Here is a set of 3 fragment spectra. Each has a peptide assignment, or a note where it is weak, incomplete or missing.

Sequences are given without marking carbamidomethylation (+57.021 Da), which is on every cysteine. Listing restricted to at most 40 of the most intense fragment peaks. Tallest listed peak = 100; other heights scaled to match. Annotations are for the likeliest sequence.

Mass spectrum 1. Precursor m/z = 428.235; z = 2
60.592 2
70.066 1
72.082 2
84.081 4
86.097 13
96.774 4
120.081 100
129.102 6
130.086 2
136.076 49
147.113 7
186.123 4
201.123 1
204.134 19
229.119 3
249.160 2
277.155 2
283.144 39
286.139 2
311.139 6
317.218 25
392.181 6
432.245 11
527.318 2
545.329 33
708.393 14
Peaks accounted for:
immonium F	120.081
immonium Y	136.076
a_2	283.144
y_5	545.329
y_3	317.218
y_2	204.134
y_6	708.393
immonium L/I	86.097
y_4	432.245
y_1	147.113
internal-YLD	392.181
y_1-H2O	129.102
b_2	311.139
y_2-H2O	186.123
immonium K-NH3	84.081
internal-LD	229.119
internal-YL-CO	249.160
y_1-NH3	130.086
internal-DLG	286.139
y_5-H2O	527.318
internal-YL	277.155
internal-LD-CO	201.123
Possible peptides:
- FYLDLGK - 0.50
- FYLDIGK - 0.50
Leucine and isoleucine cannot be told apart here.

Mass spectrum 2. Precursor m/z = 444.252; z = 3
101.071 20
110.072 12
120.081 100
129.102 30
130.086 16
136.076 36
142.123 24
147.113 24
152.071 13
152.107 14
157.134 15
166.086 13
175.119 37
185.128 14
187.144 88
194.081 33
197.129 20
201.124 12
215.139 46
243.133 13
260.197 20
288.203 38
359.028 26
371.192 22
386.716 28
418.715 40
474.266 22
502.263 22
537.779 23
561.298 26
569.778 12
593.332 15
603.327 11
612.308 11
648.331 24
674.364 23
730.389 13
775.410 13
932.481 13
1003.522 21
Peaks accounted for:
immonium F	120.081
a_2	187.144
b_2	215.139
y_1-H2O	129.102
y_1	147.113
y_9²⁺	502.263
y_9	1003.522
y_2	260.197
b_2-H2O	197.129
y_1-NH3	130.086
y_5	593.332
internal-IA-CO	157.134
internal-IA	185.128
y_8	932.481
internal-EL	243.133
y_6	730.389
immonium H	110.072
Possible peptides:
- LTIATTHFGELK - 0.50
- LTLATTHFGELK - 0.50
Leucine and isoleucine cannot be told apart here.

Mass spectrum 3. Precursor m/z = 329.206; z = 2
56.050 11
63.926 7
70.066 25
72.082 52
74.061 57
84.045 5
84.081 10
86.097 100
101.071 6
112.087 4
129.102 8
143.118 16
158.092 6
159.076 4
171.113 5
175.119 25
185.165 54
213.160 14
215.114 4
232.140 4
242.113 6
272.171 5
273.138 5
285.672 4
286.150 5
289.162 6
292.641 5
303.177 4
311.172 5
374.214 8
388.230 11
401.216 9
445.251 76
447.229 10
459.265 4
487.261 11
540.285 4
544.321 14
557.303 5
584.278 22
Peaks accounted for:
immonium L/I	86.097
y_5	445.251
a_2	185.165
immonium V	72.082
y_1	175.119
internal-VA-CO	143.118
y_6	544.321
b_2	213.160
y_4	374.214
y_1-NH3	158.092
y_3-NH3	286.150
internal-VA	171.113
y_3	303.177
immonium R-NH3	112.087
y_2	232.140
y_2-NH3	215.114
Possible peptides:
- IVAAAGR - 0.50
- LVAAAGR - 0.50
Leucine and isoleucine cannot be told apart here.

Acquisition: The sample: organism: Synechococcus; treatment: cyanophage infection. Proteins were proteolysed with trypsin. Measured on Q Exactive (HCD).